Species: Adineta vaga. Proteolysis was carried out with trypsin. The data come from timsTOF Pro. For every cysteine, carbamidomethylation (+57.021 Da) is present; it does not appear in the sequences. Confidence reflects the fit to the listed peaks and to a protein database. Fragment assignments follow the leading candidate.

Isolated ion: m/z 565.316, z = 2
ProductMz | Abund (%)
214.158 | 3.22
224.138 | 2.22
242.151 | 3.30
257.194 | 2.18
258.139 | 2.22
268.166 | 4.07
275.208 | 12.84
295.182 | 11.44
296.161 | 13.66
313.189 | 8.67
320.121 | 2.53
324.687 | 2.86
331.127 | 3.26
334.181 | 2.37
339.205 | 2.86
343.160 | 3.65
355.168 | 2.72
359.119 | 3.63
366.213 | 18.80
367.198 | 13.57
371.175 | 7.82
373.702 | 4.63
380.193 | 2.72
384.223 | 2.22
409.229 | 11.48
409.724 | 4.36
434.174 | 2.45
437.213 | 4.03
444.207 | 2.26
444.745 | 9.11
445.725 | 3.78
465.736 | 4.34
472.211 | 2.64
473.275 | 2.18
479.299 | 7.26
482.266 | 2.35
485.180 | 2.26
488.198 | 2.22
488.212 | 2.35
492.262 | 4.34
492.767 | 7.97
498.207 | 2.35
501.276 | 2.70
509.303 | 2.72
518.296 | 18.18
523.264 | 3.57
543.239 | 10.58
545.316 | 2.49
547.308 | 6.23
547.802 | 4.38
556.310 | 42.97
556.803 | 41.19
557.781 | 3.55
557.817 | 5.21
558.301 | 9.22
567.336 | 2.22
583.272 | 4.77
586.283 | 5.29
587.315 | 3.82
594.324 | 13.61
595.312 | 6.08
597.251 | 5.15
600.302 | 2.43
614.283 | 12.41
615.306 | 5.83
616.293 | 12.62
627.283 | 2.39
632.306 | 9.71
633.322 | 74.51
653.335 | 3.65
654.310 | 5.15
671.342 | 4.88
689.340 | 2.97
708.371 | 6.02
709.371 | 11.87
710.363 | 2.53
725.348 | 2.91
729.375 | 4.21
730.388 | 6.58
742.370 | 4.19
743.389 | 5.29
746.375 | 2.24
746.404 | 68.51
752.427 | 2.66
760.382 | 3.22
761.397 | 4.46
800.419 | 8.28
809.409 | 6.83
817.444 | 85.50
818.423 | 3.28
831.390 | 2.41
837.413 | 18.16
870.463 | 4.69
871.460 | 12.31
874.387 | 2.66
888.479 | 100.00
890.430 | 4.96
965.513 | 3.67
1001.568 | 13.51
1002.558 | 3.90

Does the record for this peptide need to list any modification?
No.

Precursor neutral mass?
Multiplying (m/z − 1.00728) by 2 gives a neutral mass of 1128.617 Da.

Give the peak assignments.
275.21 y2 +KK, 518.30 y4 +NE, 633.32 y5 +D, 746.40 y6 +L, 373.70 y6++, 817.44 y7 +A, 409.23 y7++, 888.48 y8 +A, 444.75 y8++, 1001.57 y9 +I, 501.28 y9++, 242.15 b2 +QI, 313.19 b3 +A, 384.22 b4 +A, 492.26 b9++, 615.31 y5-H2O, 616.29 y5-NH3, 729.38 y6-NH3, 800.42 y7-NH3, 870.46 y8-H2O, 871.46 y8-NH3, 492.77 y9-NH3++, 224.14 b2-H2O, 295.18 b3-H2O, 296.16 b3-NH3, 366.21 b4-H2O, 367.20 b4-NH3, 479.30 b5-H2O, 594.32 b6-H2O, 595.31 b6-NH3, 708.37 b7-H2O, 837.41 b8-H2O, 965.51 b9-H2O, 214.16 a2, 556.31 parent-H2O++, 556.80 parent-NH3++, 343.16 int LDN, 359.12 int DNE

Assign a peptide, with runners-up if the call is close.
QIAALDNEKK (0.99)

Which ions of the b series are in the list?
b2, b3, b4 and b9.

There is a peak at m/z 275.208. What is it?
That peak, m/z 275.208, is y2: the last 2 residues (KK), charge 1+.